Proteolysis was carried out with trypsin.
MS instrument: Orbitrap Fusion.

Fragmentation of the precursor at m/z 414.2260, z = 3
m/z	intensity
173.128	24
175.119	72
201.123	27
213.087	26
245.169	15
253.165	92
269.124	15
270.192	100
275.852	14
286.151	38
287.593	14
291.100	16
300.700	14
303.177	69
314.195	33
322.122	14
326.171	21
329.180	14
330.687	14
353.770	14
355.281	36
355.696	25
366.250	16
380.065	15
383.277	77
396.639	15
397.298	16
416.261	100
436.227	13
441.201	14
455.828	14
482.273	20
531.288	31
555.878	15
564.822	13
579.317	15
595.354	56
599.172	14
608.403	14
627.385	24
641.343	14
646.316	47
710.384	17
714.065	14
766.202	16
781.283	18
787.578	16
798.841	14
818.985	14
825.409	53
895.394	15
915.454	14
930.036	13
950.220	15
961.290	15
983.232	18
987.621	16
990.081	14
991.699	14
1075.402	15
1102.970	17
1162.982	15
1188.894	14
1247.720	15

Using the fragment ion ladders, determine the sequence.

The uncharged mass of the precursor at m/z 414.2260 (3+) is 1239.656 Da.

The y series goes from the C-terminus, and its starting value is water plus a proton (19.018):
y1 175.119: +156.101 = R
y2 303.177: +128.058 = Q
y3 416.261: +113.084 = L/I
y4 531.288: +115.027 = D
y5 646.316: +115.028 = D
Going from the last y ion to the whole peptide (MH+): 594.35 = a stretch that the mass alone does not identify

b series, N-terminal end first, starting from the mass of a proton (1.007):
b2 270.192: +269.185 = a gap that fits L/I + R (order open)
b3 383.277: +113.085 = L/I
b5 595.354: +212.077 = a gap that fits D + P (order open)
b6 710.384: +115.030 = D
b7 825.409: +115.025 = D
Gap from the last b ion to MH+ - H2O: 397.24 = a stretch that the mass alone does not identify

Partial sequence: (269.185 Da)L(212.077 Da)DDLQR. I and L are not distinguished.

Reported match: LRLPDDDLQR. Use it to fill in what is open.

269.185 Da is LR, whose residues add up to 269.185.
212.077 Da is PD, whose residues add up to 212.080.
The peptide's calculated mass is 1239.657 Da.

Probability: 99%
Fragment assignments:
175.119  y1+
213.087  int. PD
253.165  b2-NH3+
270.192  b2+
286.151  y2-NH3+
303.177  y2+
326.171  int. LPD
355.281  a3+
355.696  b6++
366.250  b3-NH3+
383.277  b3+
416.261  y3+
441.201  int. LPDD
482.273  int. RLPD
531.288  y4+
595.354  b5+
646.316  y5+
710.384  b6+
825.409  b7+